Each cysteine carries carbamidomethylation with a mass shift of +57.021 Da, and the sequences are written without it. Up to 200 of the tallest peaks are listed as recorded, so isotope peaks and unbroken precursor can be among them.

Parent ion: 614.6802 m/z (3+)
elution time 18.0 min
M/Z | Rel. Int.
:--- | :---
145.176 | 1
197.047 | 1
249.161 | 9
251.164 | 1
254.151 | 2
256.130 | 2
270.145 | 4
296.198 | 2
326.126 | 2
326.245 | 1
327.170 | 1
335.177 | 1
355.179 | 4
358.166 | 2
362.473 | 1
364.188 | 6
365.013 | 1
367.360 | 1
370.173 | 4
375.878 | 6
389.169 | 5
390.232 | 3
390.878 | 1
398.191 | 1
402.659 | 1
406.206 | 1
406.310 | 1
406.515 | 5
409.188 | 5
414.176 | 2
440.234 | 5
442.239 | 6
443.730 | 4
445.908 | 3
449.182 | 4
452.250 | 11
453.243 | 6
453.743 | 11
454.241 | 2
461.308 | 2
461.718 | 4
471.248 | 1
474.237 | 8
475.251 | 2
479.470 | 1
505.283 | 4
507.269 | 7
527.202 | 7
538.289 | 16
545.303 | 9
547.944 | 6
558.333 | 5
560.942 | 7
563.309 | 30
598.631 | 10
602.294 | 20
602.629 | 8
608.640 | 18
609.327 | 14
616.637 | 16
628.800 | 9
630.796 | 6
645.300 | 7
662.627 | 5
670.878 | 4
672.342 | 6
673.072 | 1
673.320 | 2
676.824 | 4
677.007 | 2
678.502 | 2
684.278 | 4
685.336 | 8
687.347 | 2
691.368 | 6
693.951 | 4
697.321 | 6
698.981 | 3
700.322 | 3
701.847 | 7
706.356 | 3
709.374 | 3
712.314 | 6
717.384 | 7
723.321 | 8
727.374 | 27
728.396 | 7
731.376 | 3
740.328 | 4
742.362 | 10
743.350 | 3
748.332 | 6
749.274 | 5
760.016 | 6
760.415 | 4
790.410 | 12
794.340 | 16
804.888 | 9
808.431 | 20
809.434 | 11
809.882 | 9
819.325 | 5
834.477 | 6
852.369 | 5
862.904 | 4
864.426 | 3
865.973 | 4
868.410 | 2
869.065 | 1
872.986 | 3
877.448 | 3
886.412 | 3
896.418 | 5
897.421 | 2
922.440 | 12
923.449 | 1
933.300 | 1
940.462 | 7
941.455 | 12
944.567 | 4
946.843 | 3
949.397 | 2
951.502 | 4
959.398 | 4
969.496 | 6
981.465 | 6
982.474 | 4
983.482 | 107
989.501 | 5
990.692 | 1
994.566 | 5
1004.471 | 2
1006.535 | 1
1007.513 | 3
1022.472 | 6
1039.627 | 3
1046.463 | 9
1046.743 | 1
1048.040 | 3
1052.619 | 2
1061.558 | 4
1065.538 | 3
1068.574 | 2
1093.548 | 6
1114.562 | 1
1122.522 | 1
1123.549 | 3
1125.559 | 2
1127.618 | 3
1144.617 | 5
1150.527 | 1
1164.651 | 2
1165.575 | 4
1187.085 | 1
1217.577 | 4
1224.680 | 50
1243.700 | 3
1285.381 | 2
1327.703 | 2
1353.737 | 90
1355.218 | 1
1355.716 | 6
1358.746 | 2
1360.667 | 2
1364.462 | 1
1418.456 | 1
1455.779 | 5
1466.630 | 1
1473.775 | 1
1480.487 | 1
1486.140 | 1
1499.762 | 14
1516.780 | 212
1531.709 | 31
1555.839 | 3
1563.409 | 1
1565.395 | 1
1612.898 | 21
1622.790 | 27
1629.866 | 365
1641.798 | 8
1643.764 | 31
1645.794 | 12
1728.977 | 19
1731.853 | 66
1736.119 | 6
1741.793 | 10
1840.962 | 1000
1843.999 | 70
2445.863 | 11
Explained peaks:
- y7, 727.374
- y7++, 364.188
- y8++ +R, 442.239
- y10++ +NK, 563.309
- y11 +V, 1224.680
- y12 +E, 1353.737
- y13 +Y, 1516.780
- y14 +I, 1629.866
- b3 +VII, 326.245
- b9++, 558.333
- y3-NH3, 370.173
- y13-NH3, 1499.762
- internal GVP, 254.151
Peptide: VIIYEVNKRPSGVPDR
Confidence in the match: 90%
Chemical formula: C82H136N24O24; Calculated mass: 1841.0159 Da; Error: +1.5 ppm; Matched intensity: 27%; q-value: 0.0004; Precursor neutral mass: 1841.019 Da; Residues whose order the peaks leave open: V1-I2, N7-K8, P10-R16

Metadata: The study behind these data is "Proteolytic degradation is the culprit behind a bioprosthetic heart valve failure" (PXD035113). The specimen is from Homo sapiens. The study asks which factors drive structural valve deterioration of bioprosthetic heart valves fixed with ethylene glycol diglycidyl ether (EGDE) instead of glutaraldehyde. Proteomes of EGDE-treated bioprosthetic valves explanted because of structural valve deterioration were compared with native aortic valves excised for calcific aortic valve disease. Proteins were digested with trypsin. Analysis was carried out on maXis.